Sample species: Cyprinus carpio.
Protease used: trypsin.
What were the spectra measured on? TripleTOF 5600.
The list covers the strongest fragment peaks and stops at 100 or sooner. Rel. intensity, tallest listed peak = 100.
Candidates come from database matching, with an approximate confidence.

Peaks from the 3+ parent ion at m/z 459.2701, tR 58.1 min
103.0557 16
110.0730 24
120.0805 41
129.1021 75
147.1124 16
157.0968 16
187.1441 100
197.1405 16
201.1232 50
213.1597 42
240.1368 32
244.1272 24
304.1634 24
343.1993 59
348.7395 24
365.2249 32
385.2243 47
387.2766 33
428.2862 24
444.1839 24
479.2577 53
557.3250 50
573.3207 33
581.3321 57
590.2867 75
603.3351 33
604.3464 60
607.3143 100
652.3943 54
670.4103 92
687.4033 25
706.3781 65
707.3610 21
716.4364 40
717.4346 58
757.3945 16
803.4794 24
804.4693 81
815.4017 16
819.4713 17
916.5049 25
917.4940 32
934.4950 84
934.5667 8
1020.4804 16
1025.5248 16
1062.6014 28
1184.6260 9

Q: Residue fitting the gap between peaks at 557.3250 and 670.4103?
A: Gap 113.0853: leucine or isoleucine (L/I), residue mass 113.0841.

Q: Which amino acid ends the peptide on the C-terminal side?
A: The residue is lysine (K).

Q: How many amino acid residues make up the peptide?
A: Peptide length = 12 residues.

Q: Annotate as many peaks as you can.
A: 120.0805 is Imm-F, 129.1021 is y1-H2O, 147.1124 is y1, 187.1441 is a2, 201.1232 is y2-NH3, 213.1597 is internal-LV, 240.1368 is y4 2+, 244.1272 is internal-KD, 304.1634 is y5 2+, 365.2249 is y3, 479.2577 is y4, 557.3250 is b5, 581.3321 is y10 2+, 590.2867 is y5-NH3, 607.3143 is y5, 652.3943 is b6-H2O, 670.4103 is b6, 706.3781 is y6, 819.4713 is y7, 934.4950 is y8, 1062.6014 is y9

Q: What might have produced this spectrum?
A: TLVKDIVQNFAK
Assignment confidence: confident, 99%

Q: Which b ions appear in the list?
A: b5 and b6.

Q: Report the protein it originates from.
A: Coactosin-like protein (LOC109108764, A0A8C2BAA8), residues 110 to 121 (not unique: other genes encoding it, 1).